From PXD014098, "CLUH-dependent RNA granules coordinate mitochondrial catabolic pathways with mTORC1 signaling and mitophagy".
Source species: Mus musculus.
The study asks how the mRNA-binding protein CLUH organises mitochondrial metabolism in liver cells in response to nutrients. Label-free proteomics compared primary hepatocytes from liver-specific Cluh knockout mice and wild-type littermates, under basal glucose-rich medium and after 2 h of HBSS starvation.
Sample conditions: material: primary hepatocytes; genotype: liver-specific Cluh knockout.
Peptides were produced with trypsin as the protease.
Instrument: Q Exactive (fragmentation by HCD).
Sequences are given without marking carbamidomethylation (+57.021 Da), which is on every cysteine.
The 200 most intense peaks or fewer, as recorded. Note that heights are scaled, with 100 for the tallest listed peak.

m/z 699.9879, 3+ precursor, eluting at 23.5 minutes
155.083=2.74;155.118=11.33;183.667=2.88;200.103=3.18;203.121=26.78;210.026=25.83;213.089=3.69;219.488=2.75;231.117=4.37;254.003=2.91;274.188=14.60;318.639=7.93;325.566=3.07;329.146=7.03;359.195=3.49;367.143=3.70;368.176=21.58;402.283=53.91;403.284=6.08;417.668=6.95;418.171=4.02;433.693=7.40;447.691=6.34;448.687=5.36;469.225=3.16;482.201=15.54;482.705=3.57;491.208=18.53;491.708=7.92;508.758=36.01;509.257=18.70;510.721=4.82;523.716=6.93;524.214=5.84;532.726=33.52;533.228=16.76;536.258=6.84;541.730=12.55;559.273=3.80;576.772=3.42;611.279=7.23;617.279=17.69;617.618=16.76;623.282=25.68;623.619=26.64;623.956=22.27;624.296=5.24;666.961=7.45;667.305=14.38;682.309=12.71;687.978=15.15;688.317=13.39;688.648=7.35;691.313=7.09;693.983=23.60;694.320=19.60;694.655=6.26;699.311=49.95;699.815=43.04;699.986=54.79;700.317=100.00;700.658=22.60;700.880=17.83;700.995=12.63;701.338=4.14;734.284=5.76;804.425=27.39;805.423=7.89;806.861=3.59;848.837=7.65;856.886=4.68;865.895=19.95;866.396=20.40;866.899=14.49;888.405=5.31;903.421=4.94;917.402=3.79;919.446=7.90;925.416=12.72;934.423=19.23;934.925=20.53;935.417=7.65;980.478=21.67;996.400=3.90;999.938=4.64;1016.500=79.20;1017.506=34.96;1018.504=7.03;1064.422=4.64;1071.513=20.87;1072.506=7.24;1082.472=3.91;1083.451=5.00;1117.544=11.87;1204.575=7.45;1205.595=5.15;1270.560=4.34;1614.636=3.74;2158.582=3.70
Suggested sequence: VMHTQCHSTPDSAEDVRK 99%
PTMs: only the fixed ones
Molecular formula: C84H136N28O31S2
Theoretical neutral mass: 2096.9368 Da
Mass error: +2.4 ppm
Explained intensity: 67%
Backbone bonds with an ion: 11 of 17
Source protein: Alpha-2-HS-glycoprotein (Ahsg, P29699)
Location: 127-144
Protein's organism: Mus musculus
Residues whose order the peaks leave open: Q5-H7, A13-D15, V16-K18
Assigned peaks: a(2) (203.121), int(PD) (213.089), b(2) (231.117), y(6)^2 (359.195), b(3) (368.176), y(3) (402.283), y(3) isotope (403.284), b(7)^2 (447.691), b(4) (469.225), b(8)-H2O^2 (482.201), b(8)-H2O^2 isotope (482.705), b(8)^2 (491.208), b(8)^2 isotope (491.708), y(9)^2 (508.758), y(9)^2 isotope (509.257), b(9)-H2O^2 (532.726), b(9)-H2O^2 isotope (533.228), b(9)^2 (541.730), y(10)^2 (559.273), y(16)^3 (623.282), y(16)^3 isotope (623.619), y(16)^3 2nd isotope (623.956), y(16)^3 3rd isotope (624.296), y(17)^3 (666.961), parent-H2O^3 (693.983), parent-H2O^3 isotope (694.320), parent-H2O^3 2nd isotope (694.655), parent^3 (699.986), parent^3 isotope (700.317), parent^3 2nd isotope (700.658), parent^3 3rd isotope (700.995), y(7) (804.425), y(7) isotope (805.423), y(14)-NH3^2 (806.861), b(15)^2 (848.837), y(15)-H2O^2 (856.886), y(15)^2 (865.895), y(15)^2 isotope (866.396), y(15)^2 2nd isotope (866.899), y(8) (919.446), y(16)-H2O^2 (925.416), y(16)^2 (934.423), y(16)^2 isotope (934.925), y(17)^2 (999.938), y(9) (1016.500), y(9) isotope (1017.506), y(9) 2nd isotope (1018.504), b(9)-H2O (1064.422), b(9) (1082.472), y(10) (1117.544), y(11) (1204.575)